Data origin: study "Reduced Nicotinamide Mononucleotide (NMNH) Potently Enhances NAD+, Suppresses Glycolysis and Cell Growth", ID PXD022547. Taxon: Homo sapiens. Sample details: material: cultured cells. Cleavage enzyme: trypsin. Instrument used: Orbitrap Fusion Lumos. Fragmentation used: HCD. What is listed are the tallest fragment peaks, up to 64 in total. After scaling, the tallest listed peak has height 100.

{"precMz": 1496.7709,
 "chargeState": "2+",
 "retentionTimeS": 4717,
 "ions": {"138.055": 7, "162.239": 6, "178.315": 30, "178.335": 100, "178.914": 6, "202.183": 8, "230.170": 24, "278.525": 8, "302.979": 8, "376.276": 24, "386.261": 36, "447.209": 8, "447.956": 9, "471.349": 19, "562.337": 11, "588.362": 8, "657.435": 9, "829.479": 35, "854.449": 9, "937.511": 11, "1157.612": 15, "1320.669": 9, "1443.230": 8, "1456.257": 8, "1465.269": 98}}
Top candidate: IK[TMT6plex]WGDAGAEYVVESTGVFTTM[Oxidation]EK[TMT6plex]
Assignment confidence: probable
Modified residues: a TMT 6/10/11-plex tag on K2, oxidation on M21 and a TMT 6/10/11-plex tag on K23
Chemical formula: C129[13C]8H212N28[15N]2O42S
Share of listed intensity explained: 28%
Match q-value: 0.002
Precursor neutral mass: 2991.527 Da
Order taken from the database: I1-K2, G4-D5, A6-E9, V11-F18, T19-E22
Identified fragments:
230.170,tag ion
376.276,y1
471.349,b2
657.435,b3
829.479,b5
854.449,y5
1157.612,b9
1320.669,b10